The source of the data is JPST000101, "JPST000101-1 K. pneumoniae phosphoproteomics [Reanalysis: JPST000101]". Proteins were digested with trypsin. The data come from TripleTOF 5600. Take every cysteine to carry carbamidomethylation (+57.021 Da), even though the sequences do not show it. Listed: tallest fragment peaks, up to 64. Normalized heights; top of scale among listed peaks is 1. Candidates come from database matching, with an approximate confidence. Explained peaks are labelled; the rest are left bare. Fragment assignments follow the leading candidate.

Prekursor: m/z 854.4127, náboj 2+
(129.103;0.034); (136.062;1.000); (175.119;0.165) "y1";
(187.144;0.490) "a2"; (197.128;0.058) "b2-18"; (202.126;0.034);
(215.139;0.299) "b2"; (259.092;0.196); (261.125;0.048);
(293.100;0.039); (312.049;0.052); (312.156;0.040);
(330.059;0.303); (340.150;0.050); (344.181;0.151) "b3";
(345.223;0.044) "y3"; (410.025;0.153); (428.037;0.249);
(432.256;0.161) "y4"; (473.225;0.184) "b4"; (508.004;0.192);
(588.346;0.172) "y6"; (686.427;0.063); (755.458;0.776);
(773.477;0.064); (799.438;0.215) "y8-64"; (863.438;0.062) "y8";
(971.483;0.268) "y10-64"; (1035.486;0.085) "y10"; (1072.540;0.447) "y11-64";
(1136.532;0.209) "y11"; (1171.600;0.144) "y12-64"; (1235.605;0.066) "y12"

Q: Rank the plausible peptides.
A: TLEEVTGDQM[Oxidation]GVSGLR
Posterior probability: 99%
Alternatives: n/a

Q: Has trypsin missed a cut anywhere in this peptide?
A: No missed cleavages.

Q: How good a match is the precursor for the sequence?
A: The calculated value is m/z 854.4145, and the resulting error is -2.1 ppm.

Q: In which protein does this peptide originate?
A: Thioredoxin reductase (trxB, A0A2X3EN06), residues 216 to 231 (not unique: other genes encoding it, 5).